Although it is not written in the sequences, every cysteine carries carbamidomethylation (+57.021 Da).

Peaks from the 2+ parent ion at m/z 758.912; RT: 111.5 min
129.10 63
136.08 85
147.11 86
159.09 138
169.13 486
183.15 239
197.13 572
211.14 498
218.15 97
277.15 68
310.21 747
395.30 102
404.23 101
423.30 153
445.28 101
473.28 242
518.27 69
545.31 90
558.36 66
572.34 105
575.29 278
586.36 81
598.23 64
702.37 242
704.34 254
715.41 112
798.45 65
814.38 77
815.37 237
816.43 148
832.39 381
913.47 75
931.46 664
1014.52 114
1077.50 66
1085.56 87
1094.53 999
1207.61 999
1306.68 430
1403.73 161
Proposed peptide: IPVLYVQEGNWAK (confident)
Modifications: none; Molecular formula: C72H109N17O19; Monoisotopic mass: 1515.8086 Da; Share of listed intensity explained: 91%; Bonds covered: 12 of 12
Labelled peaks:
m/z 147.11: y1
m/z 218.15: y2
m/z 404.23: y3
m/z 518.27: y4
m/z 575.29: y5
m/z 704.34: y6
m/z 832.39: y7
m/z 931.46: y8
m/z 1094.53: y9
m/z 1207.61: y10
m/z 1306.68: y11
m/z 1403.73: y12
m/z 702.37: y12²⁺
m/z 211.14: b2
m/z 310.21: b3
m/z 423.30: b4
m/z 586.36: b5
m/z 129.10: y1-H2O
m/z 814.38: y7-H2O
m/z 815.37: y7-NH3
m/z 1077.50: y9-NH3
m/z 183.15: a2
m/z 395.30: a4
m/z 558.36: a5
m/z 169.13: int(PV-CO)
m/z 197.13: int(PV)
m/z 277.15: int(LY)
m/z 473.28: int(PVLY)
m/z 572.34: int(PVLYV)
m/z 136.08: Y immonium
m/z 159.09: W immonium

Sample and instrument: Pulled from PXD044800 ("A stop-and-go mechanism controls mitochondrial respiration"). The sample originates from Saccharomyces cerevisiae. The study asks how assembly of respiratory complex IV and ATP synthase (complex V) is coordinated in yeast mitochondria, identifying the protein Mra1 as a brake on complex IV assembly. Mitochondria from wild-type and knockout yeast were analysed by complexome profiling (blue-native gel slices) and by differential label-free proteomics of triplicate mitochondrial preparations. Sample conditions: material: mitochondria. The peptides come from proteins digested with trypsin. Instrument for these spectra: Orbitrap Exploris 480.